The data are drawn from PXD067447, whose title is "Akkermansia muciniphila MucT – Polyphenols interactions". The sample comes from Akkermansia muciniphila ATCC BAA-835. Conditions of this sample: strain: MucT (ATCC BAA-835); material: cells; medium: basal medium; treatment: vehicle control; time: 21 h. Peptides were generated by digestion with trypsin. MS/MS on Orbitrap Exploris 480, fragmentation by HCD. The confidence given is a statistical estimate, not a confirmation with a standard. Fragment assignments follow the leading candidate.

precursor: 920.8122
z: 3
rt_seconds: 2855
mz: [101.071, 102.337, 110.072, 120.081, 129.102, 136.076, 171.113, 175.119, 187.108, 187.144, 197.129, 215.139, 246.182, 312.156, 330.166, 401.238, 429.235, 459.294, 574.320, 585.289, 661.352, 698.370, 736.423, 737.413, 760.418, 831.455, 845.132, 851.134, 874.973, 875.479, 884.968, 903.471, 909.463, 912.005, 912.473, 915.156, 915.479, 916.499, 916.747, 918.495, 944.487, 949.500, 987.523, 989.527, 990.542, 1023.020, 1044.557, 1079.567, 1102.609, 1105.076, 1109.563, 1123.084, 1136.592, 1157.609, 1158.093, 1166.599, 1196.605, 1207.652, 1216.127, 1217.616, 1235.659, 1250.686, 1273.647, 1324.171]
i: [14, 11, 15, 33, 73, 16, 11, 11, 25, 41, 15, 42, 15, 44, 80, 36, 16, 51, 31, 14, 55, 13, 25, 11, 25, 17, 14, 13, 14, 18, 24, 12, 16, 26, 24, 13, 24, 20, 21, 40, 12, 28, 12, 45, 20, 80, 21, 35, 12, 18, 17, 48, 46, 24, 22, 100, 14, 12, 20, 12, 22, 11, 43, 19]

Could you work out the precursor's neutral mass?
2759.415 Da, from (m/z − 1.00728) × 3.

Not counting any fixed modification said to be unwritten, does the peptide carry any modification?
Yes, deamidation on N22.

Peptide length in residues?
The peptide has 27 residues.

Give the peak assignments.
y2+ = 246.182; y5+ = 459.294; y6+ = 574.320; y7+ = 661.352; y8+ = 760.418; y9+ = 831.455; y10+ = 918.495; y11+ = 989.527; y12+ = 1136.592; y13+ = 1235.659; y18++ = 884.968; y19++ = 949.500; y20++ = 1023.020; y21++ = 1079.567; y22++ = 1123.084; y23++ = 1166.599; y24++ = 1216.127; y25++ = 1273.647; y26++ = 1324.171; b2+ = 215.139; b3+ = 330.166; b4+ = 429.235; y1-H2O+ = 129.102; y23-NH3++ = 1158.093; b2-H2O+ = 197.129; b3-H2O+ = 312.156; b6-H2O+ = 585.289; b7-H2O+ = 698.370; a2+ = 187.144; a4+ = 401.238; internal AV = 171.113; internal VS = 187.108; immonium F = 120.081

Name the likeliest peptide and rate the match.
LTDVSSIFENSGFKVFASAVSN(+0.98)GGVVK - 99%

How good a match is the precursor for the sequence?
The calculated m/z equals 920.8079; accordingly, the error equals +4.7 ppm.

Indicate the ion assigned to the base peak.
It is y23++ at m/z 1166.599: the last 23 residues (SSIFENSGFKVFASAVSNGGVVK), charge 2+.

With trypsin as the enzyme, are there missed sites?
Count: 1. Location: after K14.